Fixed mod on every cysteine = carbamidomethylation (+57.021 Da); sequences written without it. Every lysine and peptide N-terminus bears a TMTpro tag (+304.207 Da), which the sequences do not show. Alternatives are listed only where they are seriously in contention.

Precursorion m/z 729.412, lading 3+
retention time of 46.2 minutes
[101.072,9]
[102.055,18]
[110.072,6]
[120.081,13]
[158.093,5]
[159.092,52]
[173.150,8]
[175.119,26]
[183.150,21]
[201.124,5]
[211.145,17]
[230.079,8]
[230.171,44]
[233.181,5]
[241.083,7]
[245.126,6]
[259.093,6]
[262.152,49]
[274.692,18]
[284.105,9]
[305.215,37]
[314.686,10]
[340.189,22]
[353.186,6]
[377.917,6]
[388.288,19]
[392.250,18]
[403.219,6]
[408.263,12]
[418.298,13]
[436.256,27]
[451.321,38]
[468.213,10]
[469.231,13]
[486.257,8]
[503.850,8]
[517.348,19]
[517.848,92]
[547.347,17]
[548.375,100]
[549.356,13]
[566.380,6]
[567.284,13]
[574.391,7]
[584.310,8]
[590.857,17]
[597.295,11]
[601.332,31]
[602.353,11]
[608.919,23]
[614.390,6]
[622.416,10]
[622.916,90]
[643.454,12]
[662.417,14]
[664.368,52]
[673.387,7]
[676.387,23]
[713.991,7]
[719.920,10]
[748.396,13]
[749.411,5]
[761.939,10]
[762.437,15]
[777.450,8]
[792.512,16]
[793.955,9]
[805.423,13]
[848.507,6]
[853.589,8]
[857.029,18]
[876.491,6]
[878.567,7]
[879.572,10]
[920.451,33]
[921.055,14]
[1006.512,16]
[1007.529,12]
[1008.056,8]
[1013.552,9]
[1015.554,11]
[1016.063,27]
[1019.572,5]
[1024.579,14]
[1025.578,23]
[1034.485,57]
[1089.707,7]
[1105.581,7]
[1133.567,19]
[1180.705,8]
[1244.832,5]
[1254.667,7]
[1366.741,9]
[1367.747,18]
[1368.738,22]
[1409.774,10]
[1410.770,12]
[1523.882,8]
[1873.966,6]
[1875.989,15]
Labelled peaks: {"y1 +R": 175.119, "y2 +S": 262.152, "y5 +PLE": 601.332, "y6 +F": 748.396, "y7 +K": 1180.705, "y7 2+": 590.857, "y10 +GGD": 1409.774, "y11 2+ +I": 761.939, "b1 +M": 436.256, "b3 +LD": 664.368, "b4 +I": 777.450, "b7 +GGD": 1006.512, "b8 2+ +K": 719.920, "y1-NH3": 158.093, "y2-NH3": 245.126, "y5-NH3": 584.310, "a1": 408.263, "Imm-E": 102.055, "Imm-F": 120.081, "cleaved tag": 305.215, "y11 2+ M+1": 762.437, "y10 M+1": 1410.770}
Top hit: MLDIGGDKFPLESR, probability 99%
Modified residues: only the fixed ones; Elemental formula: C85[13C]14H162N20[15N]4O28S; Calculated mass: 2185.2062 Da; Bonds covered: 8 of 13; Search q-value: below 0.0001; Protein: Electroneutral sodium bicarbonate exchanger 1 (Slc4a8, Q8JZR6); Protein's organism: Mus musculus; Neutral mass: 2185.214 Da; Order taken from the database: L2-D3, G5-D7, P10-E12

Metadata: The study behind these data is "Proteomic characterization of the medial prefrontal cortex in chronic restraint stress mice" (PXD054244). The analysed material came from Mus musculus. Conditions of this sample: material: medial prefrontal cortex. The proteins were cleaved with trypsin. Measured on Orbitrap Fusion Lumos.